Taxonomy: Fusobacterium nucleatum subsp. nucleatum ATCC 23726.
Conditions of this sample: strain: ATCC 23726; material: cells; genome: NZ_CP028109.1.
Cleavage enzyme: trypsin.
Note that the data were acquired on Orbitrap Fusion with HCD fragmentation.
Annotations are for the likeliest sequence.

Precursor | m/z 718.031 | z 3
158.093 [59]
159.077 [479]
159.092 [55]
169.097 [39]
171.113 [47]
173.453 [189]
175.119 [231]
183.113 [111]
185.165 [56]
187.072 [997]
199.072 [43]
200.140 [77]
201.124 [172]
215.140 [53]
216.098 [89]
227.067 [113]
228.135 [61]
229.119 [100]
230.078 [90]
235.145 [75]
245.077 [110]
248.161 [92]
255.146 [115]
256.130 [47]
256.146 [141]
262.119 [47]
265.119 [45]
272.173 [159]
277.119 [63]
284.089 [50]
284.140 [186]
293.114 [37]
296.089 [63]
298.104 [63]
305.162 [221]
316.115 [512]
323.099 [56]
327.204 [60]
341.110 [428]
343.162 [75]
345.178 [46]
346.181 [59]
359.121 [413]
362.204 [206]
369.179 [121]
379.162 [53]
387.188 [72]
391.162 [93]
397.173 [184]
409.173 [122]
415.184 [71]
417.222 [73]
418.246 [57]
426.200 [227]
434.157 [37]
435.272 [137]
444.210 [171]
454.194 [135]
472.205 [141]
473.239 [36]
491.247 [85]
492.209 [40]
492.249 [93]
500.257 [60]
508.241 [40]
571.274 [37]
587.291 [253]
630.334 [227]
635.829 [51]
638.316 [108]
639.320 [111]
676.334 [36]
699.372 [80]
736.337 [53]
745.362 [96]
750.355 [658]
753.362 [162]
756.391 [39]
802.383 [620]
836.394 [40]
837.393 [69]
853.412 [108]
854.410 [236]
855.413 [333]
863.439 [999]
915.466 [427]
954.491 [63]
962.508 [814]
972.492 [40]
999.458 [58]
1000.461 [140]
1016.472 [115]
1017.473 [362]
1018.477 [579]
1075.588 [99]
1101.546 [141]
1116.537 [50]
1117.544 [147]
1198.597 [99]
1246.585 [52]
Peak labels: y8 (802.383) | y9 (915.466) | y1 (175.119) | y6 (630.334) | b14-NH3++ (753.362) | y10 (1101.546) | y11 (1198.597) | y7 (745.362) | b6 (699.372) | y4 (417.222) | b9 (954.491) | b3 (327.204) | y1-NH3 (158.093) | immonium W (159.092) | a2 (171.113)
Candidate: TPKKEDPASPWLGDNVNAGR - 0.99
Modified residues: none
Calculated mass: 2151.0709 Da
Share of listed intensity explained: 15%
Species: Fusobacterium nucleatum
Order not shown by the fragments: T1-K3, K4-D6, P7-S9, N15-V16, N17-G19